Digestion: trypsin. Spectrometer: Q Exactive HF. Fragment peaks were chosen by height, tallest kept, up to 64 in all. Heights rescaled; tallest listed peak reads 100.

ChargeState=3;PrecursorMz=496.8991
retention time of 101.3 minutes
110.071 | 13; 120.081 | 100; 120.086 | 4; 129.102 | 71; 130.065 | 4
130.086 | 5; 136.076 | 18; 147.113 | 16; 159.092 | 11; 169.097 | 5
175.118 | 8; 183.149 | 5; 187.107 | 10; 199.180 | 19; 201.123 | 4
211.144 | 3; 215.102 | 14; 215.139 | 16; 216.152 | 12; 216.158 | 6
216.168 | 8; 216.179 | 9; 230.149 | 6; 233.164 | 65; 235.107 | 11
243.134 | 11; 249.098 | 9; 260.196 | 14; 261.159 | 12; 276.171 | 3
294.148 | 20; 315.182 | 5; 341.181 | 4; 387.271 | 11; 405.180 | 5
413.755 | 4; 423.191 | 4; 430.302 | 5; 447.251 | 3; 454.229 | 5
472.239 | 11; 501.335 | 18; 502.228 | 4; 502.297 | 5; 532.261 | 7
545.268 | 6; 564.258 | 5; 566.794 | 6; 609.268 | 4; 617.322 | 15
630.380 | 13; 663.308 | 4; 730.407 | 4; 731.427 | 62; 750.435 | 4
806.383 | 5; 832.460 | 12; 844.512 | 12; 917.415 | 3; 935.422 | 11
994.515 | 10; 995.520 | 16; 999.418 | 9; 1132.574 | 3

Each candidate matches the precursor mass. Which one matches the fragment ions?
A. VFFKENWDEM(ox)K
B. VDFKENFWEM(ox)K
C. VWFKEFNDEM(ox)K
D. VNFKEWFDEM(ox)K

VDFKENFWEM(ox)K (B). Counting the matched b and y ions gives 3 for A, 7 for B, 3 for C and 3 for D.

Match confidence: very high, 99%
Fragment matches:
120.081	imm F
129.102	y1-H2O
130.086	y1-NH3
147.113	y1
159.092	imm W
187.107	a2
215.102	b2
230.149	y2-CH4SO
294.148	y2
405.180	y3-H2O
423.191	y3
532.261	y8-CH4SO^2
545.268	y4-CH4SO
564.258	y8^2
609.268	y4
806.383	y6-CH4SO
935.422	y7-CH4SO
999.418	y7